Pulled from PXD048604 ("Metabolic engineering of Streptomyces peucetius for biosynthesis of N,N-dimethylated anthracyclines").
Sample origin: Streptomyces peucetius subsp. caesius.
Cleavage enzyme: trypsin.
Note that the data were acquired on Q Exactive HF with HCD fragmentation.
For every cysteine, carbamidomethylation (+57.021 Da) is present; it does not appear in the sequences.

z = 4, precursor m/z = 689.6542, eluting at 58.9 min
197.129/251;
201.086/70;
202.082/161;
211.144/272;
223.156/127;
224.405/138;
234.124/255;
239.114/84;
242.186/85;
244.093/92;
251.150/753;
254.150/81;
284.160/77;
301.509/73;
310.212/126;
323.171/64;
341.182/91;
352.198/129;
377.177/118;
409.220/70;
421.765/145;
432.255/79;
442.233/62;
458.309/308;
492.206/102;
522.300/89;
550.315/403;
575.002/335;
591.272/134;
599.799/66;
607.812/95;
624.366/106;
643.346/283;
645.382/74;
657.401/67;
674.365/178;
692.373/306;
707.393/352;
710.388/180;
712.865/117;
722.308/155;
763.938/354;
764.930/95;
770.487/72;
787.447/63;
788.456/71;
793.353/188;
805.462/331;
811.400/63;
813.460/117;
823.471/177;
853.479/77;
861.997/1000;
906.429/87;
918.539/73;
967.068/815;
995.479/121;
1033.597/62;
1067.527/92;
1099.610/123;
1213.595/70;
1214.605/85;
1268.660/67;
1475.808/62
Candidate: LHTGITSIPLPVLKADAGELRDVALR
Conf.: 99%
Modified residues: none; Calculated mass: 2754.5756 Da; Matched intensity: 69%; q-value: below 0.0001; Precursor neutral mass: 2754.588 Da; Stretches of unproven order: L1-H2, T6-S7, A15-D16, A17-E19, L20-D22, V23-R26
Annotation: 861.997 is y16++; 967.068 is y18++; 251.150 is b2; 550.315 is y10++; 763.938 is y14++; 707.393 is y13++; 575.002 is y16+++; 805.462 is b8-H2O; 458.309 is y4; 692.373 is b7-H2O; 643.346 is y12++; 211.144 is IP internal; 197.129 is PV internal; 710.388 is b7; 823.471 is b8; 421.765 is y7++; 352.198 is b3; 223.156 is a2; 310.212 is LPV internal; 1099.610 is y10; 813.460 is y15++; 244.093 is DAG internal; 522.300 is b5; 242.186 is LK internal; 239.114 is HT internal; 853.479 is y16-NH3++; 918.539 is y17++; 409.220 is b4; 1268.660 is y12-NH3; 1033.597 is b10
Probable second peptide in the scan: ASFDAELAEGPALAMVDSDR/3 at m/z 688.99, with 377.177 is y3; 492.206 is b5; 591.272 is y5; 793.353 is y7; 906.429 is y8